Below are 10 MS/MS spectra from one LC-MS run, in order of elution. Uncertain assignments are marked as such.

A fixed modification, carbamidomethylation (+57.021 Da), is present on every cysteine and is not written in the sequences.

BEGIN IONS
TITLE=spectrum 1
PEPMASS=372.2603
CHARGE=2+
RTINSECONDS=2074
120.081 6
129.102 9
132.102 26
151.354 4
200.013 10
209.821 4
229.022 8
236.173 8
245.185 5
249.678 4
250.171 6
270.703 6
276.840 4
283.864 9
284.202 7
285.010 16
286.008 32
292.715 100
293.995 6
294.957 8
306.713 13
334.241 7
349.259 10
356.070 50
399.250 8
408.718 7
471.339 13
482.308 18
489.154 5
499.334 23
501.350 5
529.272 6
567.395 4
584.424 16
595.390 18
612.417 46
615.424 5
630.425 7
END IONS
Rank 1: unidentified

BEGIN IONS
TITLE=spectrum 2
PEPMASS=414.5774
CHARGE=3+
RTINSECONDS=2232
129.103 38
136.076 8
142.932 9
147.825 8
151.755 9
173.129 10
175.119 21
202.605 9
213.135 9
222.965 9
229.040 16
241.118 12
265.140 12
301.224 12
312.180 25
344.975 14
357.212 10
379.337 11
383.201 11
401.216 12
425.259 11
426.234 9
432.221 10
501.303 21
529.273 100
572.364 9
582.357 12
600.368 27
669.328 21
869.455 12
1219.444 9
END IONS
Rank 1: KTLTGVLPERQ (confidence 90%)
Labelled peaks: 265.140 is y4 2+; 383.201 is internal PER; 432.221 is y3; 501.303 is b5; 529.273 is y4; 582.357 is b6-H2O; 600.368 is b6

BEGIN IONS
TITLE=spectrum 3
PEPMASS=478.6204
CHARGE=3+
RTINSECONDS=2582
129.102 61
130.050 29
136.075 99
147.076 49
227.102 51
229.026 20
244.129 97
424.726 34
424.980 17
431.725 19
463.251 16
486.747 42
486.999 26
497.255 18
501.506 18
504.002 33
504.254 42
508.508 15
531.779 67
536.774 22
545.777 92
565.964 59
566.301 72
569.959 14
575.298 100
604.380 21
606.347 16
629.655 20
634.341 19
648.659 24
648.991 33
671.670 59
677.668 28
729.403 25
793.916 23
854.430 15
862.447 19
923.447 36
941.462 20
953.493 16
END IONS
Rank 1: KLFVQDVTTRVK (confidence 45%)
Labelled peaks: 129.102 is y1-H2O; 604.380 is y5

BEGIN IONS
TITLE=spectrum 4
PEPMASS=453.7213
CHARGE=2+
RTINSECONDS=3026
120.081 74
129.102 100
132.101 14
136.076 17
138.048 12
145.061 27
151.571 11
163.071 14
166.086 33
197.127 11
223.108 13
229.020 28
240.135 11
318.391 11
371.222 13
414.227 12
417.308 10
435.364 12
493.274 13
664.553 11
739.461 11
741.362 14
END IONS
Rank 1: not identified

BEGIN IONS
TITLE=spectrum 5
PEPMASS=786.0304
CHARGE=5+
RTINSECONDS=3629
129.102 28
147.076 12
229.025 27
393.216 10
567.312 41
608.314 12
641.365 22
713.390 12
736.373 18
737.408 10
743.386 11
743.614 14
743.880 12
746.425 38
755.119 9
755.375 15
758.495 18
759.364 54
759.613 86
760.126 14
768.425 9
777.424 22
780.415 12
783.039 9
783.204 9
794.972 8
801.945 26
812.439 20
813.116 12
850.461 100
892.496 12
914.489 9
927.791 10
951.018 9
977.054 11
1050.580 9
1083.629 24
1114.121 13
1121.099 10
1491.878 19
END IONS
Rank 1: KRLLEGSLGEPTPLPPPTSQQPPVGAPHRASGTSPLKQ (confidence 60%)
Labelled peaks: 147.076 is y1; 393.216 is internal PPPT; 567.312 is y17 3+; 641.365 is b12 2+; 713.390 is y7-NH3; 746.425 is b14 2+; 794.972 is b15 2+; 801.945 is y16 2+; 812.439 is y24 3+; 850.461 is y17 2+; 914.489 is y18 2+; 977.054 is b19-H2O 2+; 1083.629 is b10; 1114.121 is b21 2+; 1121.099 is y22 2+; 1491.878 is b14

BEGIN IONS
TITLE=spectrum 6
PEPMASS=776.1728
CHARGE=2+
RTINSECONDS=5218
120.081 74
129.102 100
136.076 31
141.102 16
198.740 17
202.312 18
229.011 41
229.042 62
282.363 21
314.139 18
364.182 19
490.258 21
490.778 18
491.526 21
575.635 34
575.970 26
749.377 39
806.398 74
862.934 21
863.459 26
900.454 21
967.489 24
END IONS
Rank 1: no confident match

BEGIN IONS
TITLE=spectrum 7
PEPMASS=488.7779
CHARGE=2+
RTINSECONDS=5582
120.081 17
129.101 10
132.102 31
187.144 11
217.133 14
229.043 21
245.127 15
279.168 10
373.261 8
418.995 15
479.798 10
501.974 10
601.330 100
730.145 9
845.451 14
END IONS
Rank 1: KPFEVPFL (confidence 80%)
Labelled peaks: 120.081 is imm F; 132.102 is y1; 217.133 is internal PF-CO; 245.127 is internal PF; 279.168 is y2; 601.330 is b5; 845.451 is b7

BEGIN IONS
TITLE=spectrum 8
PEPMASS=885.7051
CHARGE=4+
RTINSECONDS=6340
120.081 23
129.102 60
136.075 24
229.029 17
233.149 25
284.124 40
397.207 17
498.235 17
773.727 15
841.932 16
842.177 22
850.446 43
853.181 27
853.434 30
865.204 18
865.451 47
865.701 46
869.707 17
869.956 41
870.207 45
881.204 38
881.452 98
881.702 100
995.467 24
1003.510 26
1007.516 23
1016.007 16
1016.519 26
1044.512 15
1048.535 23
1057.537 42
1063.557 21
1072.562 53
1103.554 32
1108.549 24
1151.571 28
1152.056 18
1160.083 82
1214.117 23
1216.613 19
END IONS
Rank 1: KLAMQEFM(ox)ILPVGAESFRDAMRLGAEVYHTL (confidence 30%); or KLAM(ox)QEFMILPVGAESFRDAMRLGAEVYHTL (confidence 30%)
Too few site-determining ions to place the modification firmly.
Labelled peaks, taking the likeliest candidate: 120.081 is imm F; 136.075 is imm Y; 233.149 is y2; 498.235 is b8 2+; 773.727 is y21 3+; 869.707 is parent-CH4SO 4+; 869.956 is parent-CH4SO 4+ isotope; 870.207 is parent-CH4SO 4+ 2nd isotope; 881.204 is parent-H2O 4+; 881.452 is b16 2+; 995.467 is b8; 1057.537 is b28 3+; 1108.549 is b9; 1151.571 is y21-NH3 2+; 1160.083 is y21 2+; 1216.613 is y22 2+

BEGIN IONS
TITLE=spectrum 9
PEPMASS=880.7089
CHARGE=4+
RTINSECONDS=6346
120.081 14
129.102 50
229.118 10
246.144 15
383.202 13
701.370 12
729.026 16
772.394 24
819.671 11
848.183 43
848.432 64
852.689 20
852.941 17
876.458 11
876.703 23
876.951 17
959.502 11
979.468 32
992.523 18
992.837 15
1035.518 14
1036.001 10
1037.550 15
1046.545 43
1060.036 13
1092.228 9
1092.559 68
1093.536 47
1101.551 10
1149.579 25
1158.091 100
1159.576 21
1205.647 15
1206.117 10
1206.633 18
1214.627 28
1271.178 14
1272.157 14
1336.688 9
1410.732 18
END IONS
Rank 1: KLAMQEFMILPVGAANFREAMRIGAEVYHNL (confidence 90%)
Labelled peaks: 120.081 is imm F; 229.118 is y2-NH3; 246.144 is y2; 383.202 is y3; 701.370 is b6; 772.394 is y21 3+; 848.432 is b7; 876.458 is parent-NH3 4+; 876.703 is parent-NH3 4+ isotope; 876.951 is parent-NH3 4+ 2nd isotope; 979.468 is b8; 1046.545 is b28 3+; 1060.036 is y19 2+; 1092.228 is b29 3+; 1092.559 is b9; 1093.536 is y29 3+; 1149.579 is y21-NH3 2+; 1158.091 is y21 2+; 1205.647 is b10; 1206.117 is y22-NH3 2+; 1214.627 is y22 2+; 1271.178 is y23 2+; 1336.688 is y24 2+

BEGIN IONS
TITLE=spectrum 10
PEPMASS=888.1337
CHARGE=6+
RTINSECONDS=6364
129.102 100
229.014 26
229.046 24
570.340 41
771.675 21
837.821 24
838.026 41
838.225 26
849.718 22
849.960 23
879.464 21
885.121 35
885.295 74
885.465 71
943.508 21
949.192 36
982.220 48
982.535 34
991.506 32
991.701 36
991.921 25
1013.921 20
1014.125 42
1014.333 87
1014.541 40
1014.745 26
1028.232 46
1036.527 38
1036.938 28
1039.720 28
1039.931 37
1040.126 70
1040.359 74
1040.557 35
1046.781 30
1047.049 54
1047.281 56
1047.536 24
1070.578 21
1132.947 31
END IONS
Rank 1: unknown

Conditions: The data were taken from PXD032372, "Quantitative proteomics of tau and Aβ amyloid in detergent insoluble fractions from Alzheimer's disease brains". The sample was sourced from Homo sapiens. Experimental condition: material: frontal cortex; clinical group: Alzheimer's disease. Protease used: Lys-N. Instrument: Orbitrap Eclipse; fragmentation: HCD.